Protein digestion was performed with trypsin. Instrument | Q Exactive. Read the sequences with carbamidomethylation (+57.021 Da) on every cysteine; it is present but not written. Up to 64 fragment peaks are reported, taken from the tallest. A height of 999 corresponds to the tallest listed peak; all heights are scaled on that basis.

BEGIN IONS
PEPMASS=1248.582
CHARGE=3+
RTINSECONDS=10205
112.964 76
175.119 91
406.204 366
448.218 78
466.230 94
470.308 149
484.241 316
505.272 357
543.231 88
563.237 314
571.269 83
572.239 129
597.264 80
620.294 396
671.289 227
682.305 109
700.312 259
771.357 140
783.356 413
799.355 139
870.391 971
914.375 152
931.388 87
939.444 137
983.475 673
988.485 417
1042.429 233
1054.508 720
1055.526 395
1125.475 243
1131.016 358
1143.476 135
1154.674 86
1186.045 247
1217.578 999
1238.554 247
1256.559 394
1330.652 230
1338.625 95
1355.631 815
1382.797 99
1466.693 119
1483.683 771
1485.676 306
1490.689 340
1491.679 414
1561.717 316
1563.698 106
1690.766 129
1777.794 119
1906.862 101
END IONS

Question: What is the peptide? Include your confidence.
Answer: SGHNFQQDQTIVQPGSLESEACIYALSYDVSGSR
How sure: firm, 99%

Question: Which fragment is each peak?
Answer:
m/z 175.119: y1
m/z 406.204: y4
m/z 505.272: y5
m/z 620.294: y6
m/z 783.356: y7
m/z 870.391: y8
m/z 983.475: y9
m/z 1054.508: y10
m/z 1217.578: y11
m/z 1330.652: y12
m/z 1490.689: y13
m/z 1561.717: y14
m/z 1690.766: y15
m/z 1777.794: y16
m/z 1906.862: y17
m/z 1131.016: y21(2+)
m/z 543.231: b5
m/z 671.289: b6
m/z 799.355: b7
m/z 914.375: b8
m/z 1042.429: b9
m/z 1143.476: b10
m/z 572.239: b10(2+)
m/z 1256.559: b11
m/z 1355.631: b12
m/z 1483.683: b13
m/z 1186.045: y22-18(2+)
m/z 1125.475: b10-18
m/z 563.237: b10-18(2+)
m/z 1238.554: b11-18
m/z 1338.625: b12-17
m/z 1563.698: b14-17
m/z 484.241: int. PGSLE
m/z 571.269: int. PGSLES

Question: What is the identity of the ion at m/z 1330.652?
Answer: At m/z 1330.652 the ion is y12, which denotes the last 12 residues (IYALSYDVSGSR), charge 1+.